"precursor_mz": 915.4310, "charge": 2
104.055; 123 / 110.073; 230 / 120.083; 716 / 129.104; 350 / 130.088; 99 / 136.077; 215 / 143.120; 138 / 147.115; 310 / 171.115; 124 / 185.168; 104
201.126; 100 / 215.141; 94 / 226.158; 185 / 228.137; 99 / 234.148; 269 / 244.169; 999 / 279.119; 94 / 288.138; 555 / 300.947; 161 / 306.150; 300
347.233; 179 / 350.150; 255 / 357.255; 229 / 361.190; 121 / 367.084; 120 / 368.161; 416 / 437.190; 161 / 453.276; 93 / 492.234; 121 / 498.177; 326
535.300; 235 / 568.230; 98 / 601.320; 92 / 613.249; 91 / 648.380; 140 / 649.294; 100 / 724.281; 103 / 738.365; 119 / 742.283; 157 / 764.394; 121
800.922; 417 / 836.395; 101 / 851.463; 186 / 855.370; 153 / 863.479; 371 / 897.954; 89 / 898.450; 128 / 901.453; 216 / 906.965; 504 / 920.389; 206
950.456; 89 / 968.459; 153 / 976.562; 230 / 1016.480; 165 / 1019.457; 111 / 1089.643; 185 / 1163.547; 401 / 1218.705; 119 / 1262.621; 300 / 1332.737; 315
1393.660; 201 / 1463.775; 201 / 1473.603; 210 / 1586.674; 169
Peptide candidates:
* GTFMMVFDHYEDLPK 99%
Monoisotopic mass: 1828.8164 Da | Intensity explained: 49% | Cleavages seen: 12 of 14 | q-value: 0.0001 | Measured neutral mass: 1828.847 Da
Peaks accounted for: 104.055: imm M | 110.073: imm H | 120.083: imm F | 129.104: y1-H2O | 130.088: y1-NH3 | 136.077: imm Y | 147.115: y1 | 226.158: y2-H2O | 244.169: y2 | 279.119: int FM | 288.138: b3-H2O | 306.150: b3 | 357.255: y3 | 437.190: b4 | 568.230: b5 | 601.320: y5 | 649.294: b6-H2O | 764.394: y6 | 836.395: y13(2+) | 901.453: y7 | 1016.480: y8 | 1163.547: y9 | 1262.621: y10 | 1393.660: y11 | 1473.603: b12 | 1586.674: b13
Another precursor seems to contribute: ETHMNELISQLGMLSK (2+, m/z 915.97): 234.148: y2 | 347.233: y3 | 368.161: b3 | 535.300: y5 | 613.249: b5 | 648.380: y6 | 863.479: y8 | 968.459: b8 | 976.562: y9 | 1089.643: y10 | 1332.737: y12 | 1463.775: y13

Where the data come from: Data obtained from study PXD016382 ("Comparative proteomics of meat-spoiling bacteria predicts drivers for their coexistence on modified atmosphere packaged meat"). Sample details: material: bacterial cells; medium: meat simulation medium; time: exponential growth phase. The digesting enzyme was trypsin. Spectra were acquired by HCD fragmentation; the instrument was Q Exactive HF-X.